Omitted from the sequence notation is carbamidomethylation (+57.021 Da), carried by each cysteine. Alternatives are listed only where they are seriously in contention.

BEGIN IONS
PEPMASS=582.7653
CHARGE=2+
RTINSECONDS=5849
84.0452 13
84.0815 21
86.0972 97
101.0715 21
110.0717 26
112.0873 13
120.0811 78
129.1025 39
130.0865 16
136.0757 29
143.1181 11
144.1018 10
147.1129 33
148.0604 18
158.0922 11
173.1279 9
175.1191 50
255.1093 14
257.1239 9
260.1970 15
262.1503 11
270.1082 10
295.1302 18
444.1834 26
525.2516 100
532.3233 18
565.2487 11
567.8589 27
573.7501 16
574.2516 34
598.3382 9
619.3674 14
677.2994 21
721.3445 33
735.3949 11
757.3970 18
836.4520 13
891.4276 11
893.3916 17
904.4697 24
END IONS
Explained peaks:
  175.1191 y1 +R
  262.1503 y2 +S
  721.3445 y5 +WCI
  893.3916 y7 +GD
  525.2516 y8^2+ +R
  444.1834 b4
  158.0922 y1-NH3
  255.1093 b2-NH3
  574.2516 parent-NH3^2+
  86.0972 imm L/I
  112.0873 imm R-NH3
Peptide call: DRGDWCISR
Match probability: 99%
Close rivals: n/a
Modifications: only the fixed ones | Chemical formula: C47H73N17O16S | Explained intensity: 42%

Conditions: The peptides result from digestion with trypsin. Fragmentation: HCD; instrument: Q Exactive.